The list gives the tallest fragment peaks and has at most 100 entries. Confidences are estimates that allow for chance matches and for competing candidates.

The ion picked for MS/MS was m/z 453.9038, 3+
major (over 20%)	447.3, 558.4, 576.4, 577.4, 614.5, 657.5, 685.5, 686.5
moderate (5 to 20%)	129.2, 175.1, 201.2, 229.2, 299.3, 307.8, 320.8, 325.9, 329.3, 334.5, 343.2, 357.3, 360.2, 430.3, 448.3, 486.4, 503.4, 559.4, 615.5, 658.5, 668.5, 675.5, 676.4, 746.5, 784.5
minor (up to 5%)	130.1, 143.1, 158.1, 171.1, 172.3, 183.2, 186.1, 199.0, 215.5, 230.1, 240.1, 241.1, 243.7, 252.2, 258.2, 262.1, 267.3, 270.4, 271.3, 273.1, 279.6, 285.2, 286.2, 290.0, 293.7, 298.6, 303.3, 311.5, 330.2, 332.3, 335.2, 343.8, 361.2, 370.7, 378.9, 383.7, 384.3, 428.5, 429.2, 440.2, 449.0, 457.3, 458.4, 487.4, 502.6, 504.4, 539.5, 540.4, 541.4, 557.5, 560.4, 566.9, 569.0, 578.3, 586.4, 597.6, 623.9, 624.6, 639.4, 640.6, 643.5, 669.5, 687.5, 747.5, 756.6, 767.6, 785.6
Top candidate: TRVEQAVESGQR, probability 99%
Chemical formula: C54H94N20O21 | Monoisotopic mass: 1358.6902 Da | Intensity explained: 70% | Bond coverage: 10 of 11 | From protein: L,D-transpeptidase family protein (KEC54_08040, A0A1P8QIM4) | Location: 355-366 | Species: Methylorubrum extorquens | Residues the ladder does not order: T1-R2
Fragment assignments: 576.4 is y5, 685.5 is b6, 447.3 is y4, 614.5 is b5, 686.5 is b6 isotope, 577.4 is y5 isotope, 657.5 is a6 or y6-H2O, 558.4 is y5-H2O, 360.2 is y3, 675.5 is y6, 343.2 is y3-NH3 or b6 2+, 486.4 is b4, 307.8 is b5 2+, 175.1 is y1, 448.3 is y4 isotope, 615.5 is b5 isotope, 334.5 is b6-H2O 2+, 784.5 is b7, 676.4 is y6 isotope, 746.5 is y7, 357.3 is b3, 258.2 is b2, 785.6 is b7 isotope, 361.2 is y3 isotope, 487.4 is b4 isotope, 303.3 is y2, 747.5 is y7 isotope

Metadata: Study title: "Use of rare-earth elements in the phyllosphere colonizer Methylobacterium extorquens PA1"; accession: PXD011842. The sample material stems from Methylorubrum extorquens PA1. Digest: trypsin. Run on Orbitrap Fusion, fragmented with HCD. Fragment masses are of low resolution, good to about 0.5 m/z.